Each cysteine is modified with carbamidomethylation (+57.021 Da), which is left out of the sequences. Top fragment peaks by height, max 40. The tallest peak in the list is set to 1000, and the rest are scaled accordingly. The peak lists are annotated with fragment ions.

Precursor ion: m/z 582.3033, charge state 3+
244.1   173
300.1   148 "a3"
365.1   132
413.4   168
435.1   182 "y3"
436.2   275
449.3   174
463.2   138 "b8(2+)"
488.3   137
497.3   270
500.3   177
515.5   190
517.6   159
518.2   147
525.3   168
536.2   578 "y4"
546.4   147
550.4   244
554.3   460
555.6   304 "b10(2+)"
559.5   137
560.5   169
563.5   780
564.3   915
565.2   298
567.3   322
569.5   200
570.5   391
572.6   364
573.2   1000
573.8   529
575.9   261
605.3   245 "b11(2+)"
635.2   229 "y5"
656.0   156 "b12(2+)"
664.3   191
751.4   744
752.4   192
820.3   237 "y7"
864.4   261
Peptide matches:
* KAQLQEQVGQVTCQK (90%)
Chemical formula: C72H125N23O25S
Calculated mass: 1743.8938 Da
Share of listed intensity explained: 19%
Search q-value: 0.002
Specificity: one end was not made by the enzyme

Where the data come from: Experimental condition: run type: standard; material: synthetic tryptic peptide pool. Fragmentation by CID; spectra measured on Orbitrap Fusion ETD. Fragment m/z values are accurate only to about 0.5. The sample consists of synthetic peptides.